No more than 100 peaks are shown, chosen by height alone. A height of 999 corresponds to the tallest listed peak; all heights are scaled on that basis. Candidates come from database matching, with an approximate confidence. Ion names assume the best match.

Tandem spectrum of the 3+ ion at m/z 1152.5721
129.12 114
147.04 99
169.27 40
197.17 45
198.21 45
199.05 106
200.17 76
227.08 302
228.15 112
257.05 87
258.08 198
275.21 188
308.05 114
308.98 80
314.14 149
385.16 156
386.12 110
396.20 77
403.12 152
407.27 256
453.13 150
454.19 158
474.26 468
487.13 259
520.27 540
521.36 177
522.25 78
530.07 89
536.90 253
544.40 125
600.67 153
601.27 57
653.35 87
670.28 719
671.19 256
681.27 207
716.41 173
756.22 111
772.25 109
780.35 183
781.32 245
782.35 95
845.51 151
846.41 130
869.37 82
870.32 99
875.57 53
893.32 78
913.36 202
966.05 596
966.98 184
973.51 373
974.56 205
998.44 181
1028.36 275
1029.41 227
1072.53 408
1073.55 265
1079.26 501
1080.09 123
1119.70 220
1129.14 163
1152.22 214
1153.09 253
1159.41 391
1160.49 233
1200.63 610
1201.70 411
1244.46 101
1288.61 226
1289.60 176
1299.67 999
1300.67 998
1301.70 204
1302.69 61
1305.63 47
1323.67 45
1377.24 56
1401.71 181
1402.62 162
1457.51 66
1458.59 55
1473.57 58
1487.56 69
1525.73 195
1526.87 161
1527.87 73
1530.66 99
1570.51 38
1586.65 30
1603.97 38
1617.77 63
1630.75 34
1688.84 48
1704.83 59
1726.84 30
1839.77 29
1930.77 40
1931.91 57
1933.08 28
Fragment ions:
  147.04 y1
  257.05 y2-18
  258.08 y2-17
  275.21 y2
  308.05 b3
  385.16 y3-18
  403.12 y3
  407.27 b4
  474.26 y4
  487.13 b9^2
  520.27 b5
  521.36 b5 13C
  536.90 b10^2
  601.27 b11^2
  653.35 y6-17
  670.28 y6
  671.19 y6 13C
  716.41 b7
  780.35 y7-18
  781.32 y7-17
  782.35 y7-17 13C
  845.51 b8
  913.36 y8
  966.05 y17^2
  973.51 b9
  974.56 b9 13C
  1028.36 y9
  1029.41 y9 13C
  1072.53 b10
  1073.55 b10 13C
  1079.26 y19^2
  1119.70 y30^3 or y20-18^2
  1159.41 y10
  1160.49 y10 13C
  1200.63 b11
  1201.70 b11 13C
  1288.61 y11
  1289.60 y11 13C
  1299.67 b12
  1300.67 b12 13C
  1401.71 y12
  1402.62 y12 13C
  1525.73 b14 or y27^2
  1530.66 y13
  1617.77 y14
  1704.83 y15
  1930.77 y17
  1931.91 y17 13C
Candidate peptides: {"VAHVLPVEQVQVPEPESSELEMDDQPVAQQK": 0.99}
Chemical formula: C149H239N39O53S; Calculated mass: 3454.6926 Da; Error: +0.5 ppm; Explained intensity: 71%; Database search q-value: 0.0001; Protein match: Uncharacterized protein LOC735156 isoform X1 (dlgap5.L, A0A8J1LF02); Taxon: Xenopus laevis

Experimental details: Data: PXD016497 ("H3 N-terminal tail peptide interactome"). The sample comes from Xenopus laevis. Sample details: material: egg extract; extract: biotinylated H3.3 N-terminal tail peptide pull-down, streptavidin beads. The protease here was trypsin. The mass spectrometer used was Orbitrap Fusion, with HCD as the fragmentation method. Fragment tolerance: 0.5 m/z.